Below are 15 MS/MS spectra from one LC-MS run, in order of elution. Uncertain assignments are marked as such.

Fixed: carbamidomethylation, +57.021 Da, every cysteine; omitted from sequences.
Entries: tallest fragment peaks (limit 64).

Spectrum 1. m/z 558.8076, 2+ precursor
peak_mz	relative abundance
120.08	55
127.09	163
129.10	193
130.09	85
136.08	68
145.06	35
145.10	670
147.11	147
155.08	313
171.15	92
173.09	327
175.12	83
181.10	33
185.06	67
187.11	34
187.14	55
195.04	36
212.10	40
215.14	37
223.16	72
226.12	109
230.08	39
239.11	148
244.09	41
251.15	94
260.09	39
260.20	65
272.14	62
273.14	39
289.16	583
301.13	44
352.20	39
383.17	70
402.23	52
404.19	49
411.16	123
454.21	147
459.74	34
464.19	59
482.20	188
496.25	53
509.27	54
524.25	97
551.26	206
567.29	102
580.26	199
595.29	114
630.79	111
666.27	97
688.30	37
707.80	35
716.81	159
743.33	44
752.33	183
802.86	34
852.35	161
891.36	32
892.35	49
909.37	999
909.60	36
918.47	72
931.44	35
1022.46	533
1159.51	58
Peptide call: VVDHYVGSLK, 90%
Precursor error: +2.8 ppm; Residues the ladder does not order: H4-S8
What each peak is: y1-H2O+ = 129.10, y1+ = 147.11, a2+ = 171.15, y1-NH3+ = 130.09, y8+ = 918.47, immonium Y = 136.08, y2+ = 260.20, y9++ = 509.27, y7++ = 402.23, y8++ = 459.74

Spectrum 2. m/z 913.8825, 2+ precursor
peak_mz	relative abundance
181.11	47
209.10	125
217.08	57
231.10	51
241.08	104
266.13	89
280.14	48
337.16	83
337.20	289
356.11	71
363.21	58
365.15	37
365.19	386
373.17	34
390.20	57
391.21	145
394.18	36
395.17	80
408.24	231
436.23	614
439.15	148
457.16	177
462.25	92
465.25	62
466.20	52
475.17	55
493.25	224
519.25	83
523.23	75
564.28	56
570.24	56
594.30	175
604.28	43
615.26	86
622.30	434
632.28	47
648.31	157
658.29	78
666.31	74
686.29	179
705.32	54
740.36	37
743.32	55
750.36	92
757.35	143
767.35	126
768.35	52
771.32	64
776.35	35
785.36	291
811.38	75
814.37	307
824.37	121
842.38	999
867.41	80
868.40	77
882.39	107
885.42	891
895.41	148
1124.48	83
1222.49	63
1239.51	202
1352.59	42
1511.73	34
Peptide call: EEDTIDNQDTFENEK, 90%
Precursor error: +0.8 ppm; Residues the ladder does not order: E1-T4, N7-Q8, F11-E12, N13-K15
What each peak is: y10+ = 1239.51, b4-H2O+ = 457.16, y6+ = 767.35, y7+ = 882.39, b2-H2O+ = 241.08, y9+ = 1124.48, y5+ = 666.31, b3-H2O+ = 356.11, y10-NH3+ = 1222.49, y3+ = 390.20, b5-H2O+ = 570.24, b4+ = 475.17, a2+ = 231.10, y11+ = 1352.59, y3-NH3+ = 373.17

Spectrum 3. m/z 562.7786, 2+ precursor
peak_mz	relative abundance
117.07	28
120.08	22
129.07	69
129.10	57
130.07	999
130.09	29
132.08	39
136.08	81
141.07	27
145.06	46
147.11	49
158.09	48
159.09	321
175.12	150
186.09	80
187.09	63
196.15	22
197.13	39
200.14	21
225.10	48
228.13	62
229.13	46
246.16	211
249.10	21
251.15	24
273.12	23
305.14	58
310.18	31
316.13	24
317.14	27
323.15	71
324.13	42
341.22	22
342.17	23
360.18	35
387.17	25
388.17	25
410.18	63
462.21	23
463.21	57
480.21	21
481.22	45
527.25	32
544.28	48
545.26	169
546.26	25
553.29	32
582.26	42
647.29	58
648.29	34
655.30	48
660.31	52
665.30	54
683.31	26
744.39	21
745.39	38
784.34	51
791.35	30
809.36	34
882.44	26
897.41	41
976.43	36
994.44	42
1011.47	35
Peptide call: INIESEEYK, 90%
Precursor error: +2.6 ppm; Residues the ladder does not order: S5-E7
What each peak is: immonium Y = 136.08, b2+ = 228.13, y1-H2O+ = 129.10, y6+ = 784.34, y1+ = 147.11, y5+ = 655.30, y8-NH3+ = 994.44, y8+ = 1011.47, y2+ = 310.18, y1-NH3+ = 130.09, b3+ = 341.22, a2+ = 200.14

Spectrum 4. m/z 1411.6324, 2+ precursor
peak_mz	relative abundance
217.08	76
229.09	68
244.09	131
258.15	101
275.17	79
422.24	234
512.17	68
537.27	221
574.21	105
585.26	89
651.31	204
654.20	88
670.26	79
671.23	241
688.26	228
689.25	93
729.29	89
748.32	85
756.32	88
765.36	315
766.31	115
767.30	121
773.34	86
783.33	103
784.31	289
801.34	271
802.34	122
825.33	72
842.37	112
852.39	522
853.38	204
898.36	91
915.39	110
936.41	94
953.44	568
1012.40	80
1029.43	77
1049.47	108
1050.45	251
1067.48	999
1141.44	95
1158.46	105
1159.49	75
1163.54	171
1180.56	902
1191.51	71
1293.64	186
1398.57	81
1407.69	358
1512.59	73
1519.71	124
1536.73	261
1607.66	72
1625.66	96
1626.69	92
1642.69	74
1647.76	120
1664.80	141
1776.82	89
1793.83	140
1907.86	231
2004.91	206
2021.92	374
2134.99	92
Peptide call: SEDQNNINNEQENILNTSNNDFQK, 99%
Precursor error: +4.1 ppm; Residues the ladder does not order: S1-E2, D3-N5, Q23-K24
What each peak is: y9+ = 1067.48, y10+ = 1180.56, y8+ = 953.44, y7+ = 852.39, y17+ = 2021.92, y12+ = 1407.69, y6+ = 765.36, b7-NH3+ = 784.31, b7+ = 801.34, y13+ = 1536.73, y9-NH3+ = 1050.45, b6-NH3+ = 671.23, y3+ = 422.24, y16+ = 1907.86, b6+ = 688.26, y4+ = 537.27, y17-NH3+ = 2004.91, y5+ = 651.31, y11+ = 1293.64, y10-NH3+ = 1163.54, y14+ = 1664.80, y15+ = 1793.83, internal-DQ = 244.09, y13-NH3+ = 1519.71, y14-NH3+ = 1647.76, b8+ = 915.39, y9-H2O+ = 1049.47, b10+ = 1158.46, b5+ = 574.21, b7-H2O+ = 783.33, y2-NH3+ = 258.15, b14-NH3+ = 1625.66, b10-NH3+ = 1141.44, y8-NH3+ = 936.41, y18+ = 2134.99, b8-NH3+ = 898.36, y15-NH3+ = 1776.82, a7+ = 773.34, y6-NH3+ = 748.32, b9-NH3+ = 1012.40, y2+ = 275.17, b6-H2O+ = 670.26, b9+ = 1029.43, b2+ = 217.08, b14+ = 1642.69, b13-NH3+ = 1512.59, internal-NN = 229.09

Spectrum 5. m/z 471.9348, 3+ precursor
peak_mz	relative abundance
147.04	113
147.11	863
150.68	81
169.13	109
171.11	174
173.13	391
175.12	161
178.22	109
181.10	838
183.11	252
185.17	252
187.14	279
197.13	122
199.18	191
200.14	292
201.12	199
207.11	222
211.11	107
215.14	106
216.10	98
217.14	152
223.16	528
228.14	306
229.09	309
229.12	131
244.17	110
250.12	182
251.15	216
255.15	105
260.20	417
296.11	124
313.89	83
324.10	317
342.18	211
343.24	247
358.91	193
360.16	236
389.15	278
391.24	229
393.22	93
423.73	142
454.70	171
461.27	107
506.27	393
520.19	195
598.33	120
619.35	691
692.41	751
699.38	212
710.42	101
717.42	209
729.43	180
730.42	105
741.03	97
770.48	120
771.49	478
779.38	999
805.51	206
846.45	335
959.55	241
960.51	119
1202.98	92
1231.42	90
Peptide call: INNIIFTHGGISK, 99%
Precursor error: +3.5 ppm; Residues the ladder does not order: I1-N2, G9-S12
What each peak is: y1+ = 147.11, y8+ = 846.45, b2+ = 228.14, a2+ = 200.14, y7+ = 699.38, b3+ = 342.18, y8++ = 423.73, y6+ = 598.33, y5+ = 461.27, b2-NH3+ = 211.11
Probably co-isolated: YCIDMIK, 2+, precursor 471.73. Ions: y2+ = 260.20, b2+ = 324.10, y3+ = 391.24, y4+ = 506.27, y5+ = 619.35, y6+ = 779.38

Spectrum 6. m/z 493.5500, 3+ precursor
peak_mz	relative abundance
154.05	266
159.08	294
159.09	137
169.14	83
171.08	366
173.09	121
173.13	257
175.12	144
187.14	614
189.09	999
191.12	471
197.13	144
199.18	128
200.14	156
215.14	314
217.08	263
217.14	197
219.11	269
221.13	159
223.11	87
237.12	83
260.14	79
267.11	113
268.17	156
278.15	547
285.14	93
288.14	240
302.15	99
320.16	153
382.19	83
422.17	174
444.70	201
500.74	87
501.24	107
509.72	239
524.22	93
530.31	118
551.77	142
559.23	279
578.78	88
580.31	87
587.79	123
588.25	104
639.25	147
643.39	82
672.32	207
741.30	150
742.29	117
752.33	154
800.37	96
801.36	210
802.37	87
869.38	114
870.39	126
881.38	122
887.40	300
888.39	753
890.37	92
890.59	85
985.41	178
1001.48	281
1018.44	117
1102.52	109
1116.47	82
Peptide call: SEPFHEIDMDMK, 99%
Precursor error: +4.3 ppm; Residues the ladder does not order: S1-E2, P3-F4, M9-D10, M11-K12
What each peak is: a2+ = 189.09, y2+ = 278.15, b2+ = 217.08, y8++ = 509.72, y6+ = 752.33, y5+ = 639.25, y7+ = 881.38, y8+ = 1018.44, y4+ = 524.22, internal-PFH = 382.19, y2-H2O+ = 260.14
Probably co-isolated: GTFATLSELHCDK, 3+, precursor 493.57. Ions: b2+ = 159.08, y3+ = 422.17, y4+ = 559.23, y5+ = 672.32, y6+ = 801.36, y7+ = 888.39, y8+ = 1001.48

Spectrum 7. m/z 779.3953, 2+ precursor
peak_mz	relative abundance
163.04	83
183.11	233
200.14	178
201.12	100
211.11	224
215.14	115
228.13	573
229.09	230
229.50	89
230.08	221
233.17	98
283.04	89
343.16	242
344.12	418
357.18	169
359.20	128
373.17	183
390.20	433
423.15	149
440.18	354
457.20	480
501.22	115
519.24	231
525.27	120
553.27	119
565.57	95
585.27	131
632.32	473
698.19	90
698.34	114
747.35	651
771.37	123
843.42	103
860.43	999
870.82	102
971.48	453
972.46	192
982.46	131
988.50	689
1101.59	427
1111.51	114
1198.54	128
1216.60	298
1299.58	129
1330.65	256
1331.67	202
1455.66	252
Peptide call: INNDLQLDLENEK, 99%
Precursor error: +5.0 ppm; Residues the ladder does not order: I1-N2, N11-K13
What each peak is: y7+ = 860.43, y8+ = 988.50, y6+ = 747.35, b2+ = 228.13, b4+ = 457.20, y5+ = 632.32, y8-NH3+ = 971.48, y3+ = 390.20, y9+ = 1101.59, internal-NND = 344.12, b4-NH3+ = 440.18, y10+ = 1216.60, y11+ = 1330.65, internal-NDL = 343.16, y4+ = 519.24, internal-NN = 229.09, b2-NH3+ = 211.11, internal-ND = 230.08, y3-NH3+ = 373.17, a2+ = 200.14, internal-DLQ = 357.18, b5-NH3+ = 553.27, y4-H2O+ = 501.22, b6+ = 698.34

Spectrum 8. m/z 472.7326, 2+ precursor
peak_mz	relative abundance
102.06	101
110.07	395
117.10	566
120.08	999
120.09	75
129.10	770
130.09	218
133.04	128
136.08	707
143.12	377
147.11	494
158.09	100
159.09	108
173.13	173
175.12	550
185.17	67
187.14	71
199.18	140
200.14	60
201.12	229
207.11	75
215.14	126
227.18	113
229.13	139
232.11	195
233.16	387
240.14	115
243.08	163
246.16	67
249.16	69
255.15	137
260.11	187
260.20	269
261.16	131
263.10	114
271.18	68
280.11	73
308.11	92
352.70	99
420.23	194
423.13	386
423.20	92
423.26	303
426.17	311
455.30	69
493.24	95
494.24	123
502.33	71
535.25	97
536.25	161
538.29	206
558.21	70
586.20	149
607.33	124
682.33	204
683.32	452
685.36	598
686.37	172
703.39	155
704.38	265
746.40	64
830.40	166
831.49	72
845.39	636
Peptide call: VCFDYLK, 99%
Precursor error: +3.5 ppm; Residues the ladder does not order: none
What each peak is: immonium F = 120.08, y1-H2O+ = 129.10, immonium Y = 136.08, y6+ = 845.39, y5+ = 685.36, y1+ = 147.11, internal-CFD = 423.13, internal-FDY = 426.17, y3+ = 423.26, y2+ = 260.20, y1-NH3+ = 130.09, y4+ = 538.29, a2+ = 232.11, b2+ = 260.11, internal-CFDY = 586.20, immonium C(cam) = 133.04, y6++ = 423.20

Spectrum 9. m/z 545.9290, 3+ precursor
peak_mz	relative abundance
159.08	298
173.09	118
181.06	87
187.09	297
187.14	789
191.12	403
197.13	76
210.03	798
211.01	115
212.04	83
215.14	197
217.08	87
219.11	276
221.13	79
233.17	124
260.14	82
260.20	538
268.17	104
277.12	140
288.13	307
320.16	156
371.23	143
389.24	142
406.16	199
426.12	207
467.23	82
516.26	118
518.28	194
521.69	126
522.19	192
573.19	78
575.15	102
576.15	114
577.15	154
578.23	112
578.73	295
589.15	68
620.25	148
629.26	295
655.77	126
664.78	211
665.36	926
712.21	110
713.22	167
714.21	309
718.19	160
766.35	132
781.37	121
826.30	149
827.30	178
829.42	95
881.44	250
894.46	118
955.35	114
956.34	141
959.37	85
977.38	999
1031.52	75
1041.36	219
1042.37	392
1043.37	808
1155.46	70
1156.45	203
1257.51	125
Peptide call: EDFNVHLYDNEIK, 90%
Precursor error: +4.6 ppm; Residues the ladder does not order: E1-V5, Y8-N10, I12-K13
What each peak is: y2+ = 260.20, y3-H2O+ = 371.23, y3+ = 389.24, y6+ = 781.37, y8++ = 516.26, y7+ = 894.46, a2+ = 217.08, y8+ = 1031.52

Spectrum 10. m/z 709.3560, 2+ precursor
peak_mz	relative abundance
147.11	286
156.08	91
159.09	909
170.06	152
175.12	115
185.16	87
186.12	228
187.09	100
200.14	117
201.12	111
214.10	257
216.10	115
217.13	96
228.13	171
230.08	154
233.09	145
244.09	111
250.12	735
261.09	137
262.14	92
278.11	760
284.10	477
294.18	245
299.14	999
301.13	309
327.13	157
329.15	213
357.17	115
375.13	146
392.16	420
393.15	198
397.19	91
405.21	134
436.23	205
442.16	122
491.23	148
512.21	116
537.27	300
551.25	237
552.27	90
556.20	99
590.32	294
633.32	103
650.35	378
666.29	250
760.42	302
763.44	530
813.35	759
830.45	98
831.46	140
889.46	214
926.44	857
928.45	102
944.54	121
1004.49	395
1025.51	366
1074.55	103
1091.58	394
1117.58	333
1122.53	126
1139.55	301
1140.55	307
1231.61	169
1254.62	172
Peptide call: YYDNVIINEFK, 99%
Precursor error: +3.5 ppm; Residues the ladder does not order: N8-E9
What each peak is: a2+ = 299.14, y6+ = 763.44, y9+ = 1091.58, y5+ = 650.35, y4+ = 537.27, y1+ = 147.11, y2+ = 294.18, internal-DNV = 329.15, y10+ = 1254.62, b2+ = 327.13, y3-H2O+ = 405.21, b3+ = 442.16, y9-NH3+ = 1074.55, y5-NH3+ = 633.32, b4+ = 556.20
Probably co-isolated: NYNVLFDDNFR, 2+, precursor 708.83. Ions: y1+ = 175.12, b2+ = 278.11, b3+ = 392.16, y3+ = 436.23, b4+ = 491.23, y4+ = 551.25, y5+ = 666.29, y6+ = 813.35, y7+ = 926.44, y8+ = 1025.51, y9+ = 1139.55

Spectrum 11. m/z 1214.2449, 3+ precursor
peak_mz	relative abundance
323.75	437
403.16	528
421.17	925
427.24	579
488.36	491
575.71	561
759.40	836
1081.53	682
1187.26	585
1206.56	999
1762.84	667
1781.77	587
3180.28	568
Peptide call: QVQAEM(ox)GQIDSDKDGFISLNELNDAFAQNLDAK, 60%
What each peak is: y11+ = 1206.56, y7+ = 759.40, y16+ = 1762.84, b4+ = 427.24

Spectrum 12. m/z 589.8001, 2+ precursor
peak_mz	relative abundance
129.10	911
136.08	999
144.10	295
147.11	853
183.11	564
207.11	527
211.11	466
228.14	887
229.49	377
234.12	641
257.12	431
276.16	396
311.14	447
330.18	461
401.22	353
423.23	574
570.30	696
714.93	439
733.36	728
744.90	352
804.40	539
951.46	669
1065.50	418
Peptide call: LNFAYFFEK, 99%
Precursor error: +4.1 ppm; Residues the ladder does not order: none
What each peak is: immonium Y = 136.08, y1-H2O+ = 129.10, b2+ = 228.14, y1+ = 147.11, y5+ = 733.36, y4+ = 570.30, y7+ = 951.46, y3+ = 423.23, y6+ = 804.40, b2-NH3+ = 211.11, internal-YF = 311.14, y8+ = 1065.50, y2+ = 276.16

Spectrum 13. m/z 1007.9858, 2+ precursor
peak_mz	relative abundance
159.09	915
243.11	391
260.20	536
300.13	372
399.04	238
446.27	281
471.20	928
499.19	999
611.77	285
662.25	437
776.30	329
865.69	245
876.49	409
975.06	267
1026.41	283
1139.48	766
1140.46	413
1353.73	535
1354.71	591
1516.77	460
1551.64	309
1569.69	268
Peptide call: (pyro)-QSYHYNSYITLSEWLK, 90%
Precursor error: +4.9 ppm; Residues the ladder does not order: Q1-H4, S7-I9, T10-E13, L15-K16
What each peak is: b4+ = 499.19, a4+ = 471.20, immonium W = 159.09, b9+ = 1139.48, y2+ = 260.20, y12+ = 1516.77, b5+ = 662.25, y7+ = 876.49, b6+ = 776.30, b10-H2O++ = 611.77, y3+ = 446.27, b13+ = 1569.69

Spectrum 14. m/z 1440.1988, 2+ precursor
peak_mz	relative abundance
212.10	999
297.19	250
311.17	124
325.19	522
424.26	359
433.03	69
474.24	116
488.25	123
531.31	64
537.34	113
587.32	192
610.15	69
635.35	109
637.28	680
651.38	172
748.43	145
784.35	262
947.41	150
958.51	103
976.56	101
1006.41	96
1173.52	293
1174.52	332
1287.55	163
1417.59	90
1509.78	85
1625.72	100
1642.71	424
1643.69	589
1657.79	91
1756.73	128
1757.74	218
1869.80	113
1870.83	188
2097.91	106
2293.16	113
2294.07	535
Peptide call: VYPNIPVNLLNPEENPEYFPDYDK, 90%
Precursor error: +4.5 ppm; Residues the ladder does not order: V1-N4, P6-L9, P12-E14, P16-E17, P20-K24
What each peak is: y5+ = 637.28, internal-PNI = 325.19, y13+ = 1642.71, internal-NIPV = 424.26, y9+ isotope = 1174.52, y9+ = 1173.52, y6+ = 784.35, y14+ isotope = 1757.74, b5+ = 587.32, internal-PVNLLN = 651.38, y10+ = 1287.55, y7+ = 947.41, y14+ = 1756.73, internal-PVN = 311.17, internal-YPNI = 488.25, b4+ = 474.24, y15+ = 1869.80, internal-PVNLL = 537.34, internal-PNIPVN = 635.35

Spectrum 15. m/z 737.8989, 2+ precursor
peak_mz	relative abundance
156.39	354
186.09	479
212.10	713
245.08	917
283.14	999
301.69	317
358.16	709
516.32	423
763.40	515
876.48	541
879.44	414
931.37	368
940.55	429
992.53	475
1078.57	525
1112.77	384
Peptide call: EDLLQLLNEM(ox)LK, 90%
Precursor error: +5.7 ppm; Residues the ladder does not order: E1-D2, L4-Q5, L7-K12
What each peak is: b2+ = 245.08, b3+ = 358.16, y7+ = 876.48, y6+ = 763.40, y8-CH4SO+ = 940.55

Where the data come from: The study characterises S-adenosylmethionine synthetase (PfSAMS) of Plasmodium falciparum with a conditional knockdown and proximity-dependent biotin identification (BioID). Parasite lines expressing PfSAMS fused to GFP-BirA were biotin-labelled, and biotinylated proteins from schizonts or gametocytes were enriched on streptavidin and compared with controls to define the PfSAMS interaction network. Sample conditions: organism: Plasmodium falciparum; strain: NF54; extract: streptavidin pull-down of biotinylated proteins; method: nanoLC-MS/MS Orbitrap Exploris 480 DDA positive mode. The protein sample was treated with trypsin for digestion. Fragment ions were generated by HCD.